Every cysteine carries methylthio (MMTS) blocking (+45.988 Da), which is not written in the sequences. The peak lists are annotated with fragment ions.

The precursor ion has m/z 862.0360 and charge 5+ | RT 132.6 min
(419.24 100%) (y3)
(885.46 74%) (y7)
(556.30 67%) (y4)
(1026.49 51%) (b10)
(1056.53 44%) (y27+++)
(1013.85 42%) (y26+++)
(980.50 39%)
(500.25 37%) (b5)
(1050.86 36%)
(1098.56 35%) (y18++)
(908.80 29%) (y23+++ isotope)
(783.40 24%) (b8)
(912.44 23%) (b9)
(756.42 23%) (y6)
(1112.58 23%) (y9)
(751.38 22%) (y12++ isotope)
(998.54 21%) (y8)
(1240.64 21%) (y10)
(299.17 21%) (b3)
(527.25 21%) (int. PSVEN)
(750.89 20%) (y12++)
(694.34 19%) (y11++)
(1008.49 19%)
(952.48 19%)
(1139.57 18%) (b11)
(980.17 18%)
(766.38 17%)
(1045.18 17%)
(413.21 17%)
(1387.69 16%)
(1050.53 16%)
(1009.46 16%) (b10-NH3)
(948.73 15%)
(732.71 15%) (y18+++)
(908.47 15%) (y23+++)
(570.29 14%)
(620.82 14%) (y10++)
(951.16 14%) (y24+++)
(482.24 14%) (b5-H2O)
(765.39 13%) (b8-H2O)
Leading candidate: VAQNSPSVENIQTSQAEQAKPLQEDILM[Oxidation]QNIETVHPFR [almost certain]
Calculated monoisotopic mass: 4305.1336 Da; Precursor mass error: +2.3 ppm; Intensity explained: 77%; Bonds covered: 19 of 37; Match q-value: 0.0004; Residues whose order the peaks leave open: V1-Q3, N4-S5, P6-V8, T13-S14, A16-K20, P21-I26, T33-V34, P36-R38

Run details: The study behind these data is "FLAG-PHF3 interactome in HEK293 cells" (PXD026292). Origin (species): Homo sapiens. Conditions of this sample: strain: HEK293T; material: cells (anti-FLAG immunoprecipitate); time: 48 h after transfection. Proteolytic enzyme: trypsin. These are HCD spectra acquired on Q Exactive.